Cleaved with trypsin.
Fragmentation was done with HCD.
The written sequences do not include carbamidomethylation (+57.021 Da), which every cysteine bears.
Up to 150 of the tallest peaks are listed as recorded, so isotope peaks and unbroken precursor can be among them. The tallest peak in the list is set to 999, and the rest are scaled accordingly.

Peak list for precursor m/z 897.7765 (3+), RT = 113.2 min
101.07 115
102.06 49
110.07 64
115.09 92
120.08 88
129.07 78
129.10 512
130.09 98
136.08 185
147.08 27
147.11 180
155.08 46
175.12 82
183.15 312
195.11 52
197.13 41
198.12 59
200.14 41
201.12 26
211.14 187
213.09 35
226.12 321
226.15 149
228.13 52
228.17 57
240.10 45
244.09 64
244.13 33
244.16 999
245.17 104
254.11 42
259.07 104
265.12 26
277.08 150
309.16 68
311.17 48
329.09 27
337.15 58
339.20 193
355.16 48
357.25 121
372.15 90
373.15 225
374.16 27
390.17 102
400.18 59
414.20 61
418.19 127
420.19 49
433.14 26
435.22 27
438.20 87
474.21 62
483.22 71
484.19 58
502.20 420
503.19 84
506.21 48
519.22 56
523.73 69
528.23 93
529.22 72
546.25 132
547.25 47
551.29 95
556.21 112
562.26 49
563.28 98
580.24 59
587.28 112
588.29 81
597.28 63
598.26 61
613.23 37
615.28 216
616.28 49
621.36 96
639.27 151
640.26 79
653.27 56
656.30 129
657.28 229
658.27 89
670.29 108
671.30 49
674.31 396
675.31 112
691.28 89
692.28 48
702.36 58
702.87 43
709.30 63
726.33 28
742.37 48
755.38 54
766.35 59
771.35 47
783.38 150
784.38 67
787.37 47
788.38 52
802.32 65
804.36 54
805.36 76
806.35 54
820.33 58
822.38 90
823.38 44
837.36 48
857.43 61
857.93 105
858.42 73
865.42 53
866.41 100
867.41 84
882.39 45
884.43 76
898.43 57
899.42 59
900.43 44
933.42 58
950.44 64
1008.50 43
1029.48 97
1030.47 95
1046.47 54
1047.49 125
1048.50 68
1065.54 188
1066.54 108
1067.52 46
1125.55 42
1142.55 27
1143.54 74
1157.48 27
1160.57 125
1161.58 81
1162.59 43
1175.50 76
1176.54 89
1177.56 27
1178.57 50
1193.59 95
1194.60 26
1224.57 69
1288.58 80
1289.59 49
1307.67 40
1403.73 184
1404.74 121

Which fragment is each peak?
147.11 y(1) +K; 244.16 y(2) +P; 357.25 y(3) +I; 621.36 y(5) +TY; 1065.54 y(9); 1193.59 y(10) +Q; 1403.73 y(12) +PL; 702.36 y(12)++; 418.19 b(4); 546.25 b(5) +Q; 674.31 b(6) +Q; 771.35 b(7) +P; 899.42 b(8) +Q; 523.73 b(9)++ +M(ox); 1175.50 b(10) +E; 1288.58 b(11) +L; 1224.57 b(21)++; 129.10 y(1)-H2O; 130.09 y(1)-NH3; 226.15 y(2)-H2O; 588.29 y(10)-H2O++; 400.18 b(4)-H2O; 528.23 b(5)-H2O; 529.22 b(5)-NH3; 265.12 b(5)-NH3++; 656.30 b(6)-H2O; 657.28 b(6)-NH3; 882.39 b(8)-NH3; 1157.48 b(10)-H2O; 147.08 a(2); 339.20 int PLQ; 372.15 int DQQ; 373.15 int PQM(ox); 390.17 int M(ox)EL; 502.20 int PQM(ox)E; 615.28 int PQM(ox)EL; 670.29 int PLQGCN; 101.07 immonium Q; 102.06 immonium E; 136.08 immonium Y; 245.17 y(2) 13C; 374.16 int PQM(ox) 13C; 503.19 int PQM(ox)E 13C; 547.25 b(5) 13C; 616.28 int PQM(ox)EL 13C; 671.30 int PLQGCN 13C; 675.31 b(6) 13C; 702.87 y(12)++ 13C; 900.43 b(8) 13C; 1066.54 y(9) 13C; 1194.60 y(10) 13C; 1289.59 b(11) 13C; 1404.74 y(12) 13C

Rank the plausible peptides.
  SSKDQQPQM(ox)ELPLQGCNITYIPK (high)

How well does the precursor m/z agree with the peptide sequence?
The mass error is +1.2 ppm, as the calculated m/z is 897.7754.